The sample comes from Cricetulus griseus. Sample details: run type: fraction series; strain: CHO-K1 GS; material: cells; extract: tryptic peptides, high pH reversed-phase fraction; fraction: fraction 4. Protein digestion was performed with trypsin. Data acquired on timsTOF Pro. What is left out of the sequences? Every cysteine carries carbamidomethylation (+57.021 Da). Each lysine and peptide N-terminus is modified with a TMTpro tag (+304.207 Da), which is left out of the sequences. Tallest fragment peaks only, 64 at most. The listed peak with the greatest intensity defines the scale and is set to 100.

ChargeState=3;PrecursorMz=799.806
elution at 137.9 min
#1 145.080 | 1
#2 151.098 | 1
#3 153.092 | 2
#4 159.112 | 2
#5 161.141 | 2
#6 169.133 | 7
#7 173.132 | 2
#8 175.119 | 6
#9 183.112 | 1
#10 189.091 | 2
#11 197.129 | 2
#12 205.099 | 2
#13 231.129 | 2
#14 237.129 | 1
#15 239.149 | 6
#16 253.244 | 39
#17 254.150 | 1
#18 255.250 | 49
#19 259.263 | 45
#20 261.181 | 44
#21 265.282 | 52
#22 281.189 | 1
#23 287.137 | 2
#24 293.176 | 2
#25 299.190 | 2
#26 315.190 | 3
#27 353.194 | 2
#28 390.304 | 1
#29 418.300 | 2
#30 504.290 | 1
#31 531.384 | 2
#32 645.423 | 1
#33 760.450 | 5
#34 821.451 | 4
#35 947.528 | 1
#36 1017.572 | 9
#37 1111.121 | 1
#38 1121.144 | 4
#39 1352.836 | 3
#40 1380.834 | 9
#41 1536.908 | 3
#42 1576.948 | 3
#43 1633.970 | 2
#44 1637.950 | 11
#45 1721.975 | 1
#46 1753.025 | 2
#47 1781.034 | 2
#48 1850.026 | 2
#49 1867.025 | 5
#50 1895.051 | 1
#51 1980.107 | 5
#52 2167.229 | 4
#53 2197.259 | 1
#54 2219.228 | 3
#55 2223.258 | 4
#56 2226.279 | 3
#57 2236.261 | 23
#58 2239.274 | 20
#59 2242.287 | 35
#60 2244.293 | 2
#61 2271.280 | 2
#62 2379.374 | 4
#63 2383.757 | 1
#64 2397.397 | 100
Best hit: LLNDTSKPVGFLLSER [0.90]
Modified residues: only the fixed ones; Calculated mass: 2396.3924 Da; Bonds covered: 10 of 15; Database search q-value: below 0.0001; Protein: BRCA2 and CDKN1A-interacting protein (Bccip, G3IGN7); Observed mass: 2396.396 Da; Stretches of unproven order: S6-K7, P8-V9, L12-E15
Peak assignments: parent 2397.397, y12 1637.950, y9 1017.572, b7 1380.834, y1 175.119, y15 1980.107, b4 760.450, y14 1867.025, y7 821.451, b15 2223.258, b9 1576.948, y11 1536.908, a7 1352.836, y2-NH3 287.137, b11 1781.034, b1 418.300, b2 531.384, b10 1633.970, b3 645.423, a1 390.304